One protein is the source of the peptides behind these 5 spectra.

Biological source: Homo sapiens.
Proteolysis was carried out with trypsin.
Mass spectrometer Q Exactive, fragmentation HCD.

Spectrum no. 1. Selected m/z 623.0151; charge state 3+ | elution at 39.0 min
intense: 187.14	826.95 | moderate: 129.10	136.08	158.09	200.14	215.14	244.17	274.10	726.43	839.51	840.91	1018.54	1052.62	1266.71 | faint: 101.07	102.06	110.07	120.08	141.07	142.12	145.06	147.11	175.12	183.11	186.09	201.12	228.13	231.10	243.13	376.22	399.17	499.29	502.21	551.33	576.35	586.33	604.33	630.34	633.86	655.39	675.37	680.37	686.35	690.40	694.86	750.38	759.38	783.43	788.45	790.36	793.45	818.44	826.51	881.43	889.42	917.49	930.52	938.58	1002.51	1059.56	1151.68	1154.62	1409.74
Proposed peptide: TISGEIDVNVIARPSAPK, probability 0.99
Ions assigned:
  102.06 immonium E
  129.10 y1-H2O
  145.06 int. SG
  147.11 y1
  183.11 int. IS-H2O
  187.14 a2
  201.12 int. IS
  215.14 b2
  243.13 int. EI
  244.17 y2
  274.10 int. SGE
  499.29 y5
  576.35 y11^2+
  633.86 y12^2+
  655.39 y6
  690.40 y13^2+
  726.43 y7
  783.43 y15^2+
  818.44 y16-NH3^2+
  826.95 y16^2+
  839.51 y8
  938.58 y9
  1052.62 y10
  1151.68 y11
  1266.71 y12
Likely interfering peptide: NAYEESLEHLETFKR/3 at m/z 622.64, with y1 175.12, b2 186.09, y4 551.33, y5 680.37, y6 793.45, y7 930.52, y8 1059.56

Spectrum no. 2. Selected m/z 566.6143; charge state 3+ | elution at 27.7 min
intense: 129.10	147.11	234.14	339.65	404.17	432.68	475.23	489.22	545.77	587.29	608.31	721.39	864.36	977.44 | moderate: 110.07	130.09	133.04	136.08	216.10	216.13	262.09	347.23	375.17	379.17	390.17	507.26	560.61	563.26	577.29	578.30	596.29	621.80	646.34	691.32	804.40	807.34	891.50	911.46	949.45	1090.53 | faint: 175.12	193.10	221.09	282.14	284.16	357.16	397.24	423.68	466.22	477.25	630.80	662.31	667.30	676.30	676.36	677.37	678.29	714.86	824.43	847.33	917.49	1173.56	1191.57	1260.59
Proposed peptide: [-17.0265]-QASHRDEGILTC[+57.0215]ISK, probability 0.99
Ions assigned:
  110.07 immonium H
  129.10 y1-H2O
  130.09 y1-NH3
  133.04 immonium C(cam)
  147.11 y1
  216.13 y2-H2O
  234.14 y2
  262.09 int. TC[+57.0215]
  282.14 b5^2+
  339.65 b6^2+
  347.23 y3
  357.16 int. LTC[+57.0215]-H2O
  375.17 int. LTC[+57.0215]
  404.17 b7^2+
  423.68 b8-H2O^2+
  432.68 b8^2+
  489.22 b9^2+
  507.26 y4
  545.77 b10^2+
  560.61 parent-H2O^3+
  563.26 b5
  587.29 b11-H2O^2+
  596.29 b11^2+
  608.31 y5
  646.34 y11^2+
  667.30 b12-H2O^2+
  676.30 b12^2+
  678.29 b6
  714.86 y12^2+
  721.39 y6
  807.34 b7
  847.33 b8-NH3
  864.36 b8
  891.50 y8
  949.45 a9
  977.44 b9
  1090.53 b10
  1173.56 b11-H2O
  1191.57 b11

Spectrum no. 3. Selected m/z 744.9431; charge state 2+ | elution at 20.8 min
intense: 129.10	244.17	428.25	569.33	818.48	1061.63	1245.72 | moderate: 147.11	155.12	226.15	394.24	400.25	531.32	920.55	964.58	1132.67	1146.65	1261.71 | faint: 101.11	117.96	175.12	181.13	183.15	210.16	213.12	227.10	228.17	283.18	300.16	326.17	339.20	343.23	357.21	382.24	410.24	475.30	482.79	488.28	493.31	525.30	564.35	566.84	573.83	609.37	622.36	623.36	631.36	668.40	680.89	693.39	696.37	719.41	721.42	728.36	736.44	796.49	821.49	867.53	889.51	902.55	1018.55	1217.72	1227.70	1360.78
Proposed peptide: KVEAPPAKVPEVPK, probability 0.99
Ions assigned:
  101.11 a1
  129.10 y1-H2O
  147.11 y1
  210.16 b2-H2O
  226.15 y2-H2O
  227.10 int. PE
  228.17 b2
  244.17 y2
  300.16 int. VEA
  326.17 int. VPE
  339.20 b3-H2O
  343.23 y3
  357.21 b3
  394.24 int. PPAK
  400.25 a4
  410.24 b4-H2O
  428.25 b4
  482.79 y9^2+
  493.31 int. PPAKV
  525.30 b5
  531.32 y10^2+
  566.84 y11^2+
  569.33 y5
  573.83 b11^2+
  622.36 b6
  623.36 b12^2+
  631.36 y12^2+
  668.40 y6
  680.89 y13^2+
  693.39 b7
  796.49 y7
  821.49 b8
  867.53 y8
  902.55 b9-H2O
  920.55 b9
  964.58 y9
  1061.63 y10
  1132.67 y11
  1146.65 b11
  1217.72 a12
  1227.70 b12-H2O
  1245.72 b12
  1261.71 y12
  1360.78 y13

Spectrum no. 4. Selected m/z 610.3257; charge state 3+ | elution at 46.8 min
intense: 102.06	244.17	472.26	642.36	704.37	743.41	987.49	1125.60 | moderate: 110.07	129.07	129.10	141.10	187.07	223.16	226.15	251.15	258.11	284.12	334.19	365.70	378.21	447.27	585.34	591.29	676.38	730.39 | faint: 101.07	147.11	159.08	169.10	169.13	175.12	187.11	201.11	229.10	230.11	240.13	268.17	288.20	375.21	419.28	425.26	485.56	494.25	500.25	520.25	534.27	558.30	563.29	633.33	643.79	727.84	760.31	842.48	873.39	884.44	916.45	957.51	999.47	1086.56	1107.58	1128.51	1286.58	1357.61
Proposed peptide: AGEPVHIPADVTGLPMPK, probability 0.99
Ions assigned:
  101.07 a2
  102.06 immonium E
  110.07 immonium H
  129.07 b2
  129.10 y1-H2O
  141.10 int. PA-CO
  147.11 y1
  159.08 int. TG
  169.10 int. PA
  187.07 int. GE
  201.11 int. PM-CO
  223.16 int. HI-CO
  226.15 y2-H2O
  229.10 int. PM
  230.11 a3
  244.17 y2
  251.15 int. HI
  258.11 b3
  268.17 int. GLP
  284.12 int. GEP
  334.19 int. PVH
  375.21 y3
  447.27 int. PVHI
  472.26 y4
  494.25 b10^2+
  563.29 a6
  585.34 y5
  591.29 b6
  642.36 y6
  676.38 a7
  704.37 b7
  743.41 y7
  842.48 y8
  957.51 y9
  987.49 b10
  1086.56 b11
  1107.58 y11-H2O
  1125.60 y11

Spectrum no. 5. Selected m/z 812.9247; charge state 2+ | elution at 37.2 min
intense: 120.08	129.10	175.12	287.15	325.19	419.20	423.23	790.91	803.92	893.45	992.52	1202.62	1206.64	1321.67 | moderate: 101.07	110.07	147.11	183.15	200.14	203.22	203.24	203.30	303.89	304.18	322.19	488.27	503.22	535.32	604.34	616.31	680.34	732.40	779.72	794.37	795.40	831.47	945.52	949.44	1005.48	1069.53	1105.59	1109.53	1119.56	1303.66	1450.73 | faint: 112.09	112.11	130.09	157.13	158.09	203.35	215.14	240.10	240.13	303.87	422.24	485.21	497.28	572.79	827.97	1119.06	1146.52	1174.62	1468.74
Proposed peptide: FRDTIVVNAGETFR, probability 0.99
Ions assigned:
  112.09 immonium R-NH3
  120.08 immonium F
  158.09 y1-NH3
  175.12 y1
  215.14 int. TI
  287.15 b2-NH3
  304.18 b2
  322.19 y2
  419.20 b3
  423.23 y3
  503.22 b4-NH3
  616.31 b5-NH3
  680.34 y6
  732.40 b6
  794.37 y7
  803.92 parent-H2O^2+
  831.47 b7
  893.45 y8
  945.52 b8
  992.52 y9
  1105.59 y10
  1174.62 a11
  1202.62 b11
  1206.64 y11
  1303.66 b12
  1321.67 y12
  1450.73 b13

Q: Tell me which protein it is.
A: Titin (TTN, Q8WZ42).